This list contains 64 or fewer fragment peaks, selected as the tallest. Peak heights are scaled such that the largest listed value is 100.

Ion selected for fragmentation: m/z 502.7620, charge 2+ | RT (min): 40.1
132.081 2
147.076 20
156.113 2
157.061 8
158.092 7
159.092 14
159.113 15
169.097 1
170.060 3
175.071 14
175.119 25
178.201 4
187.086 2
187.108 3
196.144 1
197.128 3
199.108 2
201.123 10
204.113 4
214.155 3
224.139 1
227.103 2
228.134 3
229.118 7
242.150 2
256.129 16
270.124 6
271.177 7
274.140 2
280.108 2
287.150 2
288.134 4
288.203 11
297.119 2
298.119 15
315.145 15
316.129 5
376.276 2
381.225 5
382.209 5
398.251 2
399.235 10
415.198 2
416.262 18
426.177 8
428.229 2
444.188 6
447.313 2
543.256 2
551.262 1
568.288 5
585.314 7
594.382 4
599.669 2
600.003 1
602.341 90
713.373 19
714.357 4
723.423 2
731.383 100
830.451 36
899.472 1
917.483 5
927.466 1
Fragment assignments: y1+ +R 175.119; y2+ +I 288.203; y3+ +Q 416.262; y4+ +W 602.341; y5+ +E 731.383; y6+ +V 830.451; y7+ +S 917.483; b2+ +SS 175.071; b3+ +V 274.140; y1-NH3+ 158.092; y2-NH3+ 271.177; y3-H2O+ 398.251; y3-NH3+ 399.235; y4-NH3+ 585.314; y5-H2O+ 713.373; y5-NH3+ 714.357; y7-H2O+ 899.472; b2-H2O+ 157.061; b3-H2O+ 256.129; a2+ 147.076; int(SV-CO) 159.113; int(SV-H2O) 169.097; int(SV) 187.108; int(VE-CO) 201.123; int(QI-CO) 214.155; int(VE) 229.118; int(QI) 242.150; int(WQ-CO) 287.150; int(EW-CO) 288.134; int(EW-H2O) 298.119; int(WQ) 315.145; int(EW) 316.129; int(VEW) 415.198; int(EWQ-H2O) 426.177; int(WQI) 428.229; int(EWQ) 444.188; int(VEWQ) 543.256; immonium W 159.092
Possible peptides: {"SSVEWQIR": "confident, 99%"}
Modified residues: none; Formula: C44H69N13O14; Precursor mass error: +0.7 ppm; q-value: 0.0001; Source protein: Argininosuccinate lyase (Asl, Q91YI0); Protein positions: 446-453; Protein's organism: Mus musculus; Measured neutral mass: 1003.509 Da

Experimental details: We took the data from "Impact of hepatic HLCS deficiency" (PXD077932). The sample originates from Mus musculus. The sample: run type: fraction series; material: liver; genotype: Hlcs floxed; time: 24 h fasted; tmt mix: eGFP-injected control and iCre-injected Hlcs liver knockout; fraction: 15. Digest: trypsin. Recorded with HCD fragmentation (instrument: Orbitrap Fusion Lumos).